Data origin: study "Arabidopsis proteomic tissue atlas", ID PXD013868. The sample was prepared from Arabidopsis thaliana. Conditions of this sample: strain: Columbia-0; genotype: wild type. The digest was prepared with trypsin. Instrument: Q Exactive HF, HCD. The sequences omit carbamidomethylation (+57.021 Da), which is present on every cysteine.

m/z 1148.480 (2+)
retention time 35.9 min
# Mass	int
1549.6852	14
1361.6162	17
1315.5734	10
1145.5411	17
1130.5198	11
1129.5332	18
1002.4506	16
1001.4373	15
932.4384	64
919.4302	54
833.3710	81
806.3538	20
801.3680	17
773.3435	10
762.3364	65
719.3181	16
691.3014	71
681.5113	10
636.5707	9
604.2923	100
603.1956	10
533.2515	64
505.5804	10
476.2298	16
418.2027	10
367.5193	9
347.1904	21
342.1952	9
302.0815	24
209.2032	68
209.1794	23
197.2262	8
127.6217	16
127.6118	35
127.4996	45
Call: SNGDDNGSSTSEGGVVAAGTDNER
Reliability: 90%
Mods: none; Molecular formula: C86H138N30O44; Explained intensity: 35%; Bond coverage: 9 of 23; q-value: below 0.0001; Order not fixed by the main ion series: S1-N6, G7-S8, S9-T10, S11-E12, G13-V15, G19-D21, N22-R24
What each peak is: 418.2027 (y3) | 691.3014 (y6) | 762.3364 (y7) | 833.3710 (y8) | 932.4384 (y9) | 1145.5411 (y12) | 1361.6162 (y14) | 1549.6852 (y16) | 603.1956 (b6)